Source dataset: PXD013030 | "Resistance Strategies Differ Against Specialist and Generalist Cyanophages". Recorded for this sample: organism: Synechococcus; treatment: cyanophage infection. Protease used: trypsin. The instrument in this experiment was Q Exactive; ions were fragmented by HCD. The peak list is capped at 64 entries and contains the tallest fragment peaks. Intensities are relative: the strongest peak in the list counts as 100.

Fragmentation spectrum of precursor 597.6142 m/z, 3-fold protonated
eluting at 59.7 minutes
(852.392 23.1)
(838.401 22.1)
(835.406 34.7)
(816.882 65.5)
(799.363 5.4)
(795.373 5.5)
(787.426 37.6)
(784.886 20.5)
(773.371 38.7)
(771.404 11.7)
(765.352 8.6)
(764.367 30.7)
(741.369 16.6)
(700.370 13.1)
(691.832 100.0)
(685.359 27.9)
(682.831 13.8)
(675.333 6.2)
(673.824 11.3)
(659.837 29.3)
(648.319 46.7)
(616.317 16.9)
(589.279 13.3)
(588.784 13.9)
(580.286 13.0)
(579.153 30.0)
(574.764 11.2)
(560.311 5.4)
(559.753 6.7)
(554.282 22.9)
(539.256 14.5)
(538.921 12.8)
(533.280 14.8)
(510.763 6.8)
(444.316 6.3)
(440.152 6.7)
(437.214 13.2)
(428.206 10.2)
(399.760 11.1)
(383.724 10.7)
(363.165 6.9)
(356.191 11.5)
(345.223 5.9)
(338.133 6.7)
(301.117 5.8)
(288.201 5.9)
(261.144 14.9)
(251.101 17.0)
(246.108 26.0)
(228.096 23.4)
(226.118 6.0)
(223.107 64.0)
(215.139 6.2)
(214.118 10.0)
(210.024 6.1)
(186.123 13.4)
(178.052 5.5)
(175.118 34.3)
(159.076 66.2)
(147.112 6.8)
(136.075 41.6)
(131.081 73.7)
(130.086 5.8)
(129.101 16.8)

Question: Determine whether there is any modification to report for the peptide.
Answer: Yes, it is modified: carbamidomethylation on K9 and oxidation on M12.

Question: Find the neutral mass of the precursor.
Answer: (m/z − 1.00728) × 3 = 1789.821 Da.

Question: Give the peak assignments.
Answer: 175.118 -> y1 +R | 345.223 -> y3 +VA | 560.311 -> y5 +NT | 764.367 -> y7 +GM[Oxidation] | 835.406 -> y8 +A | 510.763 -> y9 2+ +K[Carbamidomethyl] | 554.282 -> y10 2+ +S | 648.319 -> y12 2+ +TS | 691.832 -> y13 2+ +S | 773.371 -> y14 2+ +Y | 816.882 -> y15 2+ +S | 852.392 -> y16 2+ +A | 159.076 -> b2 +SA | 246.108 -> b3 +S | 700.370 -> y7-CH4SO | 771.404 -> y8-CH4SO | 588.784 -> y11-H2O 2+ | 589.279 -> y11-NH3 2+ | 616.317 -> y12-CH4SO 2+ | 659.837 -> y13-CH4SO 2+ | 682.831 -> y13-H2O 2+ | 741.369 -> y14-CH4SO 2+ | 784.886 -> y15-CH4SO 2+ | 228.096 -> b3-H2O | 131.081 -> a2 | 223.107 -> int. SY-CO | 251.101 -> int. SY | 338.133 -> int. SYS | 136.075 -> immonium Y

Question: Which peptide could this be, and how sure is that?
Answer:
1. SASYSTSSK[Carbamidomethyl]AGM[Oxidation]NTVAR	90%

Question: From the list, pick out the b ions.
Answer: b2 and b3.

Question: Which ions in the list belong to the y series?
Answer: y1, y3, y5, y7, y8, y9, y10, y12, y13, y14, y15 and y16.

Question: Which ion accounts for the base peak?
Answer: m/z 691.832 corresponds to y13 2+, i.e. the last 13 residues (STSSKAGMNTVAR), charge 2+.